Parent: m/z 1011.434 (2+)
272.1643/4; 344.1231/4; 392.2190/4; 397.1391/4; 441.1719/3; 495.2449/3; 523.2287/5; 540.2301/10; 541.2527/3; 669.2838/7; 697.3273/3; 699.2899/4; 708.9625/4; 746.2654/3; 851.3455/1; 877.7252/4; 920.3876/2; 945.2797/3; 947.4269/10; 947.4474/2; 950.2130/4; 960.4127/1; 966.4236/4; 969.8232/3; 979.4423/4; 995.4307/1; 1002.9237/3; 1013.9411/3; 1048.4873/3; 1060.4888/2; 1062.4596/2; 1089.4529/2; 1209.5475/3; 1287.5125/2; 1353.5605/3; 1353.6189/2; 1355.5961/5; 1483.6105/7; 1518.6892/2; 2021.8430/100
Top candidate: GGGGPDVEGSFDPDQTM(ox)SPR (highly likely)
Formula: C82H124N24O34S
Monoisotopic mass: 2020.8432 Da
Matched intensity: 55%
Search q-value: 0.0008
Source protein: 3-oxoacyl-[acyl-carrier-protein] synthase 2 (CCNA_01750, A0A0H3CA77)
Taxon: Caulobacter vibrioides
Order taken from the database: G1-D6, V7-E8, G9-F11, P13-D14, Q15-R20
Fragment assignments: 947.4269 (y8); 1062.4596 (y9); 1353.5605 (y12); 441.1719 (b6); 669.2838 (b8); 960.4127 (b11); 1287.5125 (b14); 1002.9237 (parent-17^2); 2021.8430 (parent)

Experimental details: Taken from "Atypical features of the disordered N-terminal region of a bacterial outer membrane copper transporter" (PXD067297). This sample is of Caulobacter vibrioides NA1000 origin. Digestion was done with trypsin. The data come from timsTOF Pro.